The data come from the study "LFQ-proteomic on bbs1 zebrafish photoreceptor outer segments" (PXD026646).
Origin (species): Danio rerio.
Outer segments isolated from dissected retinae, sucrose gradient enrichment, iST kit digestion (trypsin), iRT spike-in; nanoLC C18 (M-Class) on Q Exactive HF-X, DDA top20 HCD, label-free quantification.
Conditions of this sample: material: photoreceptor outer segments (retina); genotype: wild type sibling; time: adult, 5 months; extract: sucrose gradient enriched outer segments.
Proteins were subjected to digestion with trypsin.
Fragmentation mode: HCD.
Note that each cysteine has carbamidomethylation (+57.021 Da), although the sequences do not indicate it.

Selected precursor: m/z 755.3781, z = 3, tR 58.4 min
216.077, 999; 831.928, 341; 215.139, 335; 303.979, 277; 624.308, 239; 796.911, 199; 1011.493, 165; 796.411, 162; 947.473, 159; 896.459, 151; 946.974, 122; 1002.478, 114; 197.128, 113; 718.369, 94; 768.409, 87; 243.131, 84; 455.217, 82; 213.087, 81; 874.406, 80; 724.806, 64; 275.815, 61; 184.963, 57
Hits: {"EIETEAGVNLAELRDPQHDK": "fairly confident, 90%"}
Formula: C95H154N28O36
Calculated monoisotopic mass: 2263.1081 Da
Mass error: +1.9 ppm
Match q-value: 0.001
Organism: Danio rerio
Explained peaks: {"624.308": "y5+", "718.369": "y12++", "796.411": "y14++", "831.928": "y15++", "896.459": "y16++", "946.974": "y17++", "1011.493": "y18++", "243.131": "b2+", "455.217": "b4-H2O+", "215.139": "a2+", "213.087": "internal DP", "796.911": "y14++ 13C", "947.473": "y17++ 13C"}